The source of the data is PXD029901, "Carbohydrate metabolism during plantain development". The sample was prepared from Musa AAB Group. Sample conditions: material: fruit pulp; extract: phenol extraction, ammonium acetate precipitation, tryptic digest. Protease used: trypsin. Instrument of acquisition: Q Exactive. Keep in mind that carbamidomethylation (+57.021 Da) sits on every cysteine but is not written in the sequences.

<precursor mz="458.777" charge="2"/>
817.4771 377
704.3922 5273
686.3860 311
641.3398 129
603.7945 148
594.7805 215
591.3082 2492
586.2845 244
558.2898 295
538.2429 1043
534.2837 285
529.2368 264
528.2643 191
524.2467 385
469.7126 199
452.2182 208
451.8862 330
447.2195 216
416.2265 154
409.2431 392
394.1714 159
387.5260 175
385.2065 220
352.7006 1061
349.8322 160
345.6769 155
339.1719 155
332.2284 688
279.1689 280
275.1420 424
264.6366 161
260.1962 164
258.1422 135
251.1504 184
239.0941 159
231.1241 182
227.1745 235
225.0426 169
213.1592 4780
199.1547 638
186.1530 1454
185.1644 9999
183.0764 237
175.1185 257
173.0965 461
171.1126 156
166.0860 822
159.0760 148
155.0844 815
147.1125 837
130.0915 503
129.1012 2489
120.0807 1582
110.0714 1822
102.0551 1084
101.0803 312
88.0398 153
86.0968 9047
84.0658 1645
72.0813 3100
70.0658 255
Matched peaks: 147.1125 (y1), 332.2284 (y3), 534.2837 (y5), 591.3082 (y6), 704.3922 (y7), 352.7006 (y7^2), 817.4771 (y8), 409.2431 (y8^2), 213.1592 (b2), 129.1012 (y1-18), 686.3860 (y7-18), 185.1644 (a2), 171.1126 (IG internal), 227.1745 (II internal), 258.1422 (IGS internal), 72.0813 (immonium V), 86.0968 (immonium L/I), 88.0398 (immonium D)
Peptide: VIIGSDGKK (confident, 99%)
Modifications: none
Theoretical neutral mass: 915.5389 Da
Explained intensity: 69%
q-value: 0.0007
Order not shown by the fragments: S5-D6, G7-K8